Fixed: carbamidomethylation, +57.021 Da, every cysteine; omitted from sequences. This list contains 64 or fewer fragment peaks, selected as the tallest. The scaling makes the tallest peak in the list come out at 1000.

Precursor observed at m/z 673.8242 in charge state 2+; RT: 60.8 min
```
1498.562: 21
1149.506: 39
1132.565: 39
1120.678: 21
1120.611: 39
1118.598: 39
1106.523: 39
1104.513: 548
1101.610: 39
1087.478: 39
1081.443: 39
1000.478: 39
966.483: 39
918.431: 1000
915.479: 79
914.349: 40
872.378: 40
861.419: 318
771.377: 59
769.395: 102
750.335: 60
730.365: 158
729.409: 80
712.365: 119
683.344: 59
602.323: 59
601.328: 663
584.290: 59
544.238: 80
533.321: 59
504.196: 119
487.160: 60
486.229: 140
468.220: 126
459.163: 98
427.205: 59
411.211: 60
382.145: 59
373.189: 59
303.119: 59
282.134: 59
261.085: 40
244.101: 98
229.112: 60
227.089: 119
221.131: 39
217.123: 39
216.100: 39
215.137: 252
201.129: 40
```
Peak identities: y5 = 601.328, y6 +E = 730.365, y7 +M = 861.419, y8 +G = 918.431, y9 +W = 1104.513, b4 = 486.229, y6-H2O = 712.365, y9-NH3 = 1087.478, y9-NH3^2 = 544.238, b3-H2O = 411.211, b4-H2O = 468.220, a2 = 215.137
Matches:
- EIWGMEPSLER (99%)
Modified residues: none
Formula: C59H91N15O19S
Matched intensity: 62%
Backbone bonds with an ion: 5 of 10
Precursor neutral mass: 1345.634 Da
Order not shown by the fragments: E1-I2, P7-R11

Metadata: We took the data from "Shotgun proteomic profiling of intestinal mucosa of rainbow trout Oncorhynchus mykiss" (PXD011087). Species: Oncorhynchus mykiss. Sample details: material: posterior intestinal mucosa; treatment: mock exposure (sterile tryptic soya broth); time: 3 days post exposure; extract: FASP tryptic digest. The digesting enzyme was trypsin. Instrument: TripleTOF 5600.